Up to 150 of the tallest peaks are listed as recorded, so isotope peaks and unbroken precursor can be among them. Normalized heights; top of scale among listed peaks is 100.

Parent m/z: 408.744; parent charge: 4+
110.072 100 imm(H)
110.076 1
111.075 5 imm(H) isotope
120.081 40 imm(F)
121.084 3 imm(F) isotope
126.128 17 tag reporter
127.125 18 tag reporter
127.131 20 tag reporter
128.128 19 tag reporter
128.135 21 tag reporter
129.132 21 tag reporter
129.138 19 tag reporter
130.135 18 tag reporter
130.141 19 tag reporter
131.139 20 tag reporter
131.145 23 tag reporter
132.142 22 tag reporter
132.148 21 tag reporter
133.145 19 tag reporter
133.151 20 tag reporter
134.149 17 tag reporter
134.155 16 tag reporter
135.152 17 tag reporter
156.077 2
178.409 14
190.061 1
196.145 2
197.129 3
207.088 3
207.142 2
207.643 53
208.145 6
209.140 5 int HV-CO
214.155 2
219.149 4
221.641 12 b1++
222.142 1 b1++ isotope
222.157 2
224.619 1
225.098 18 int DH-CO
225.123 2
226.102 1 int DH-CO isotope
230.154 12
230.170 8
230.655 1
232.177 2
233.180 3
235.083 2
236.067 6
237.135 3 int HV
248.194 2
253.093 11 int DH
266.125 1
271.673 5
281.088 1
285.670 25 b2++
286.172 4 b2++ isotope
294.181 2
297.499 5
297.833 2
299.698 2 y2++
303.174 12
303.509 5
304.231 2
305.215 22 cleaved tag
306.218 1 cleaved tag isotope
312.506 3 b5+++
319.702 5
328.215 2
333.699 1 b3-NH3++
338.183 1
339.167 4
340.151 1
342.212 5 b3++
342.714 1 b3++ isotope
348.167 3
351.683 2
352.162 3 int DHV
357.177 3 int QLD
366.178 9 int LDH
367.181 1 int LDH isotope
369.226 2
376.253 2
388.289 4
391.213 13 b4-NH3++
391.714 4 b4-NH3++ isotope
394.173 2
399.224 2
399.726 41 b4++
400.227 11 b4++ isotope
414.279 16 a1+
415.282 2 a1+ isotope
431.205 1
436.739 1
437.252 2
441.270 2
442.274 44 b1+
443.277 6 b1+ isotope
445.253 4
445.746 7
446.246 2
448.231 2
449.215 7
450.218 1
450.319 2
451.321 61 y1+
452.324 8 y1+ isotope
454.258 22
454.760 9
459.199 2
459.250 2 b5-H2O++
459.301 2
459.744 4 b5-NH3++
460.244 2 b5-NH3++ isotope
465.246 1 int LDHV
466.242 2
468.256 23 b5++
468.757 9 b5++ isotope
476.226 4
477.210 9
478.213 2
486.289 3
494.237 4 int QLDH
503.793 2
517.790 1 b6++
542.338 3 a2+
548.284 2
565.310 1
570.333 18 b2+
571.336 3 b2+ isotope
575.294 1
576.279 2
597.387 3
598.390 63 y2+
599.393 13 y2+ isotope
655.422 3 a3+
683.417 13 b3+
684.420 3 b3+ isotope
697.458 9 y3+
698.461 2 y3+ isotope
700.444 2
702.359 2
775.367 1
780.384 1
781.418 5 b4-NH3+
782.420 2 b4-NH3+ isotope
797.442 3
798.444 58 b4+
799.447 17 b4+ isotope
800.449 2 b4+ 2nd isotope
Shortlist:
- [TMTpro]-HQLDHVFK[TMTpro], probability 0.99
Elemental formula: C63[13C]14H120N16[15N]4O18 | Explained intensity: 78% | Backbone bonds with an ion: 7 of 7 | Protein: Clustered mitochondria protein homolog (CLUH, O75153) | Location: 803-810 | Protein's organism: Homo sapiens | Observed mass: 1630.947 Da | Stretches of unproven order: none

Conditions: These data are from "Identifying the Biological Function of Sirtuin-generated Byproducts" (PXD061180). The sample comes from Homo sapiens. enzyme=trypsin. Instrument used: Orbitrap Fusion Lumos. Fragmentation used: HCD.